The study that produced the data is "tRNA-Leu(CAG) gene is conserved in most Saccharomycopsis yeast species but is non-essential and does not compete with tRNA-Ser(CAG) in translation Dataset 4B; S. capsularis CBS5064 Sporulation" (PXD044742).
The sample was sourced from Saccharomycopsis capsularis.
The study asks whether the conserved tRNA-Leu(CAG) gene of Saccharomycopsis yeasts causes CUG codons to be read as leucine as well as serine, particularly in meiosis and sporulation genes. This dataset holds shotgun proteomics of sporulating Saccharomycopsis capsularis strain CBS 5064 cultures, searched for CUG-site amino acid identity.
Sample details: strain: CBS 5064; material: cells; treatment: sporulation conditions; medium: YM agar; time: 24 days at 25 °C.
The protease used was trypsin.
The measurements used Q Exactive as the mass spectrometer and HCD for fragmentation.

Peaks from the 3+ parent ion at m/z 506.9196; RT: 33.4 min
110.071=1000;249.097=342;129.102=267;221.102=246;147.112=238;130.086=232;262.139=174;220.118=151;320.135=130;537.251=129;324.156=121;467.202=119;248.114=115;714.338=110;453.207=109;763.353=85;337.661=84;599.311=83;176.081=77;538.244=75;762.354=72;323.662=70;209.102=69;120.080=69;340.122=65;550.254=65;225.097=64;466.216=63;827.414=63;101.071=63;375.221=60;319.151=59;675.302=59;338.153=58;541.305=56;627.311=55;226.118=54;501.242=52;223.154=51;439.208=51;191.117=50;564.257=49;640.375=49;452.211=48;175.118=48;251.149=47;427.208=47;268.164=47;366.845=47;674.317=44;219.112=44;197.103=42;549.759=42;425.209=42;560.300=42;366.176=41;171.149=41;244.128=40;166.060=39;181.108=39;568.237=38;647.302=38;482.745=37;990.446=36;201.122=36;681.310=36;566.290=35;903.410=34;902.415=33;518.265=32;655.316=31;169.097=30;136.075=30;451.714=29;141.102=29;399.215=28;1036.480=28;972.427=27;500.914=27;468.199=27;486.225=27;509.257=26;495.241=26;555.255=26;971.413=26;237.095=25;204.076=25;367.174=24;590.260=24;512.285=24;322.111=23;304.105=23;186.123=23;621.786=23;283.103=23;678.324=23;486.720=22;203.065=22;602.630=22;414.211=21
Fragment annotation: 147.112 -> y1 +K, 262.139 -> y2 +D, 375.221 -> y3 +L, 512.285 -> y4 +H, 599.311 -> y5 +S, 714.338 -> y6 +D, 827.414 -> y7 +I, 414.211 -> y7 2+, 482.745 -> y8 2+ +H, 518.265 -> y9 2+ +A, 627.311 -> y11 2+ +AF, 555.255 -> b5, 129.102 -> y1-H2O, 130.086 -> y1-NH3, 244.128 -> y2-H2O, 509.257 -> y9-H2O 2+, 248.114 -> b2-H2O, 249.097 -> b2-NH3, 319.151 -> b3-H2O, 320.135 -> b3-NH3, 466.216 -> b4-H2O, 467.202 -> b4-NH3, 537.251 -> b5-H2O, 538.244 -> b5-NH3, 674.317 -> b6-H2O, 675.302 -> b6-NH3, 337.661 -> b6-H2O 2+, 338.153 -> b6-NH3 2+, 902.415 -> b8-H2O, 903.410 -> b8-NH3, 451.714 -> b8-H2O 2+, 452.211 -> b8-NH3 2+, 990.446 -> b9-NH3, 564.257 -> b10-NH3 2+, 101.071 -> a1, 500.914 -> precursor-H2O 3+, 501.242 -> precursor-NH3 3+, 181.108 -> int(HA-CO), 191.117 -> int(AF-CO), 197.103 -> int(SH-CO), 203.065 -> int(DS), 209.102 -> int(HA), 219.112 -> int(AF), 223.154 -> int(HI-CO), 225.097 -> int(SH), 251.149 -> int(HI), 322.111 -> int(DSH-H2O), 340.122 -> int(DSH), 366.176 -> int(HID), 427.208 -> int(HAFA), 453.207 -> int(HIDS), 110.071 -> immonium H, 120.080 -> immonium F
Ranking:
  QHAFAHIDSHLDK (99%)
Matched intensity: 69%
Cleavages seen: 10 of 12
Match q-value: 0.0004
Source protein: Translation elongation factor EF-3 (DASC09_002270, A0AAV5QDZ7)
Location: 740-752
Order taken from the database: Q1-H2, A3-F4